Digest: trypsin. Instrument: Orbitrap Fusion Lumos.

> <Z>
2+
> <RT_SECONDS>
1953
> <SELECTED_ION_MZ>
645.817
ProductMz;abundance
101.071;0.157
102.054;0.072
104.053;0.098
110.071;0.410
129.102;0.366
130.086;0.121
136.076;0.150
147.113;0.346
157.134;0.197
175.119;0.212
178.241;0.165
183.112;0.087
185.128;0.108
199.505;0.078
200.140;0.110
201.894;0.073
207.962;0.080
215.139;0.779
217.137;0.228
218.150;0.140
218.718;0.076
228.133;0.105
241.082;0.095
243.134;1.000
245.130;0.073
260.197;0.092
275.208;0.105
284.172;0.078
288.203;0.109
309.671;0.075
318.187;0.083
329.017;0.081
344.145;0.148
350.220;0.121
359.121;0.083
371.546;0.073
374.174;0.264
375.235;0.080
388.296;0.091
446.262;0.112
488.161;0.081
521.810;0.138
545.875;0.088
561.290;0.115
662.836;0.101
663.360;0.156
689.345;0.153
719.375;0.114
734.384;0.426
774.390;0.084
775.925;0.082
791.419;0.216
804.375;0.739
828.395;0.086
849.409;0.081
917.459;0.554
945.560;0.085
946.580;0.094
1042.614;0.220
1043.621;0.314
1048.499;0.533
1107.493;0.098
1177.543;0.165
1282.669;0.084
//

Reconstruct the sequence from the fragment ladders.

The precursor's neutral mass is 1289.619 Da, given m/z 645.817 and charge 2+.

y ladder, read from the C-terminal end, beginning with water plus a proton (19.018):
y1 147.113: +128.095 = K
y2 218.150: +71.037 = A
y4 446.262: +228.112 = perhaps D + L/I, or E + V, or M + P (order unknown)
y5 561.290: +115.028 = D
y6 689.345: +128.055 = Q
y7 804.375: +115.030 = D
y8 917.459: +113.084 = L/I
y9 1048.499: +131.040 = M
y10 1177.543: +129.044 = E
End of the y ladder to MH+: 113.08 = L/I

With a proton (1.007) as the starting point, the b ladder from the N-terminus reads:
b2 243.134: +242.127 = perhaps E + L/I, or K + N (order unknown)
b3 374.174: +131.040 = M

That gives LEMLDQD<228.112>AK; these steps do not settle the rest. I and L are not distinguished.

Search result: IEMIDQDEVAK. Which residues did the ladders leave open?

EV weighs 228.111, for the gap of 228.112.
Whole peptide: calculated 1289.617 Da, measured 1289.619.

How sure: near certain, 99%
What each peak is:
243.13: b2
215.14: a2
804.38: y7
917.46: y8
1048.50: y9
129.10: y1-H2O
147.11: y1
374.17: b3
217.14: int. MI-CO
1177.54: y10
101.07: Q immonium
689.35: y6
344.15: int. DEV
218.15: y2
130.09: y1-NH3
561.29: y5
446.26: y4
200.14: y2-H2O
104.05: M immonium
359.12: int. DQD
488.16: int. DQDE
245.13: int. MI
102.05: E immonium
Apparently also in the isolation window: VHLQNAQVPSEIVELKK/3 at m/z 644.70, with y2 275.21, b3 350.22, b6 663.36, b7 791.42, y8 945.56, y9 1042.61